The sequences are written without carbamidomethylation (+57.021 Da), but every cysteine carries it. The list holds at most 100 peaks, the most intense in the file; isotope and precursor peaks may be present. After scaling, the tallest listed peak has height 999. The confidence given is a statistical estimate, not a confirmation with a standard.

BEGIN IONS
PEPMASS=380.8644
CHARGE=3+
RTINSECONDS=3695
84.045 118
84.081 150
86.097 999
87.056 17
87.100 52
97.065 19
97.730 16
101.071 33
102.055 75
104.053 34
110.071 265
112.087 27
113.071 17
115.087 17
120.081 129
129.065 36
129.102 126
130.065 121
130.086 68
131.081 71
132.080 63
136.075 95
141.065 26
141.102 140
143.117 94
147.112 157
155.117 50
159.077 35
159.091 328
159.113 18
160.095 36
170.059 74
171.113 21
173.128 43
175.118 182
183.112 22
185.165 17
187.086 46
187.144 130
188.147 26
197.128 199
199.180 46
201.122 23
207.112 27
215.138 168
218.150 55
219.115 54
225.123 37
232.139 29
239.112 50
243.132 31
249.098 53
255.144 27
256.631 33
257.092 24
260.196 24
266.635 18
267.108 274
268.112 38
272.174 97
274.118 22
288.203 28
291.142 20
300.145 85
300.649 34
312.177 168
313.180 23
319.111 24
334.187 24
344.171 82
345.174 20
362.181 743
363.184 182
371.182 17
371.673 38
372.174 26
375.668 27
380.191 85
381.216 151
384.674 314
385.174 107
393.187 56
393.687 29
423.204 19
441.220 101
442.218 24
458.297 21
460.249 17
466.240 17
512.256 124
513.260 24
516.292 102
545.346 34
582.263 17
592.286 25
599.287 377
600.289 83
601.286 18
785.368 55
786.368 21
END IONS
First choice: ELLWSAEHR [99%]
Molecular formula: C51H77N15O15
Monoisotopic mass: 1139.5724 Da
Precursor mass error: -0.9 ppm
Share of listed intensity explained: 53%
Bonds covered: 7 of 8
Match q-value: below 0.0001
Source protein: PEX5-related protein (Pex5l, Q8C437)
Species: Mus musculus
Observed mass: 1139.571 Da
What each peak is: 175.118: y1, 312.177: y2, 441.220: y3, 512.256: y4, 256.631: y4++, 599.287: y5, 300.145: y5++, 785.368: y6, 393.187: y6++, 243.132: b2, 423.204: y3-H2O, 582.263: y5-NH3, 291.142: y5-H2O++, 384.674: y6-NH3++, 225.123: b2-H2O, 102.055: a1, 215.138: a2, 131.081: internal SA-CO, 141.065: internal SA-H2O, 159.077: internal SA, 239.112: internal EH-CO, 249.098: internal EH-H2O, 267.108: internal EH, 274.118: internal WS, 84.045: Imm-E-H2O, 86.097: Imm-L/I, 110.071: Imm-H, 112.087: Imm-R-NH3, 159.091: Imm-W, 87.100: Imm-L/I M+1, 160.095: Imm-W M+1, 268.112: internal EH M+1, 300.649: y5++ M+1, 313.180: y2 M+1, 385.174: y6-NH3++ M+1, 393.687: y6++ M+1, 513.260: y4 M+1, 600.289: y5 M+1, 786.368: y6 M+1

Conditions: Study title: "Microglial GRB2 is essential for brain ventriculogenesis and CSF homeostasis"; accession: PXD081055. Source organism: Mus musculus. Sample conditions: material: whole brain; genotype: wild type (Grb2 fl/fl control). Peptides were generated by digestion with trypsin. MS/MS on Q Exactive Plus, fragmentation by HCD.